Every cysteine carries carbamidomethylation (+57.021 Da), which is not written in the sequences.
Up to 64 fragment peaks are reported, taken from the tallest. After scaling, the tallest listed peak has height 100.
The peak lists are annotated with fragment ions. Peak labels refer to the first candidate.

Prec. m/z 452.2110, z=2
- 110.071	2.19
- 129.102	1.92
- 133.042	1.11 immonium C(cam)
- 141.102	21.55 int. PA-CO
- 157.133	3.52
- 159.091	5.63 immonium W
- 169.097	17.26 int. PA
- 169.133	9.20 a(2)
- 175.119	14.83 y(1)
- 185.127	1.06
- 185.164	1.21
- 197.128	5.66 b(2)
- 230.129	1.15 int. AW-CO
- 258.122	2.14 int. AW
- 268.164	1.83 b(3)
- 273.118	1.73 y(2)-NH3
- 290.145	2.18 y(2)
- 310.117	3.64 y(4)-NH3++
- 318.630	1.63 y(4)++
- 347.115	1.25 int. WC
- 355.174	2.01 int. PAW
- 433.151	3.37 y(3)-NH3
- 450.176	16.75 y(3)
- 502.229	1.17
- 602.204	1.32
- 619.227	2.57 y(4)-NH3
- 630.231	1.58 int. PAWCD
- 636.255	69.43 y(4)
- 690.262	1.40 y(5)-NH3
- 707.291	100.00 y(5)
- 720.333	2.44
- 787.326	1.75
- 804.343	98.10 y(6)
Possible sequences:
1. VPAWCDR	99%
Formula: C39H58N12O11S; Monoisotopic mass: 902.4069 Da; Mass error: +0.6 ppm; Explained intensity: 96%; Bond coverage: 6 of 6

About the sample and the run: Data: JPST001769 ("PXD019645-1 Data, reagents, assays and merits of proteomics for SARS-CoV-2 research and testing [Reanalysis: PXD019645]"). Protease: trypsin. Instrument = Orbitrap Fusion Lumos.